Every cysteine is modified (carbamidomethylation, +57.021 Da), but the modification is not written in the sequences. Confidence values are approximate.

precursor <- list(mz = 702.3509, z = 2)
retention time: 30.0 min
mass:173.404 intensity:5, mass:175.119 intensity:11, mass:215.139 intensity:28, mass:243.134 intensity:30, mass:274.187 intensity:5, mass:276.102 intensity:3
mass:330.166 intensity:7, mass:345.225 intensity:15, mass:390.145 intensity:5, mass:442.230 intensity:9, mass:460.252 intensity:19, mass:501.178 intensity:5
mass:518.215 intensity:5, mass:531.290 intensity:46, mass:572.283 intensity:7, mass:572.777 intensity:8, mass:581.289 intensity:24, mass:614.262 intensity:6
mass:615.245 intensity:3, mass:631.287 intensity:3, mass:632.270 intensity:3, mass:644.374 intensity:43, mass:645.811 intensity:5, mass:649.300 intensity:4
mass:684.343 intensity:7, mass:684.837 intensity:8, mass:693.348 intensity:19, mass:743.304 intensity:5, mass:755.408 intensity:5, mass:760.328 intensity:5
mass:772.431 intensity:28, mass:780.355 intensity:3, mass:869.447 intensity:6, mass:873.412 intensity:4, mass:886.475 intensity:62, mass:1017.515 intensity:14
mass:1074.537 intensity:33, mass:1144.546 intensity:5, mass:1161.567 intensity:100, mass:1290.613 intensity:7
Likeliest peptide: LESGMNQLADAVR, 0.99
Modifications: none; Calculated mass: 1402.6875 Da; Mass error: -0.2 ppm; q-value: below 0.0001; Protein: Chaperonin GroEL (groL2, A0A0D8FWT3); Location: 15-27; Protein's organism: Ferrimicrobium acidiphilum
Assigned peaks:
175.12	y1
274.19	y2
345.23	y3
460.25	y4
531.29	y5
644.37	y6
772.43	y7
886.48	y8
1017.52	y9
1074.54	y10
1161.57	y11
581.29	y11²⁺
1290.61	y12
645.81	y12²⁺
243.13	b2
330.17	b3
632.27	b6
760.33	b7
873.41	b8
755.41	y7-NH3
869.45	y8-NH3
1144.55	y11-NH3
572.28	y11-H2O²⁺
572.78	y11-NH3²⁺
614.26	b6-H2O
615.25	b6-NH3
743.30	b7-NH3
215.14	a2
693.35	precursor-H2O²⁺
276.10	internal SGM
390.15	internal SGMN

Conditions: Organism(s): Ferrimicrobium acidiphilum DSM 19497. Experimental condition: strain: DSM 19497; material: cells. The protein sample was treated with trypsin for digestion. Fragment spectra were generated by HCD and measured on Orbitrap Fusion.